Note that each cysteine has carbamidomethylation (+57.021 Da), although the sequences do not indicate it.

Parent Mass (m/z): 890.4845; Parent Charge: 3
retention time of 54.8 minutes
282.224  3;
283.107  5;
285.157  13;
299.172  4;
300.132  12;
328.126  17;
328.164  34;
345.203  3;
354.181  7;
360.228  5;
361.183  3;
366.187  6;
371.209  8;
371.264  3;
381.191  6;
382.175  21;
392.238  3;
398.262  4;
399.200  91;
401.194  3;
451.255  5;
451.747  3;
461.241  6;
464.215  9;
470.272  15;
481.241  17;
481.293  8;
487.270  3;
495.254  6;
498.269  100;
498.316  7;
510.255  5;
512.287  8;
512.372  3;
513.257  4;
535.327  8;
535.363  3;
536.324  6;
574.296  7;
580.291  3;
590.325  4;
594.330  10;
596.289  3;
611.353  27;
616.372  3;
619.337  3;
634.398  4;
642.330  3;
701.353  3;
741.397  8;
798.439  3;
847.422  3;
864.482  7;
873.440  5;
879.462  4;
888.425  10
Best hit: VNNAVLFDQATYDKLLTEVPKYK (90%)
Formula: C123H193N29O37; Intensity explained: 68%; Cleavages seen: 8 of 22; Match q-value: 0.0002; Precursor neutral mass: 2668.432 Da
Fragment ions: 285.157 [int NAV], 300.132 [int NNA], 328.164 [b3], 360.228 [int VLF], 381.191 [b4-H2O], 382.175 [b4-NH3], 399.200 [b4], 464.215 [int QATY], 470.272 [a5], 481.241 [b5-NH3], 498.269 [b5], 535.327 [y4], 594.330 [b6-NH3], 611.353 [b6], 634.398 [y5], 741.397 [b7-NH3], 864.482 [y7], 873.440 [b8]

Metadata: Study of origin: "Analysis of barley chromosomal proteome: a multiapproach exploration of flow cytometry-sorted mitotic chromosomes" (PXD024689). Sample source (organism): Hordeum vulgare. The study characterises the proteome of barley mitotic metaphase chromosomes purified by flow cytometric sorting, testing several nuclease-assisted protein extraction and peptide fractionation protocols. Enrichment of chromosomal proteins was assessed against the original root-tip homogenate and the chromosome-depleted fraction. The sample: strain: Morex. The protein sample was treated with trypsin for digestion. Source instrument: maXis.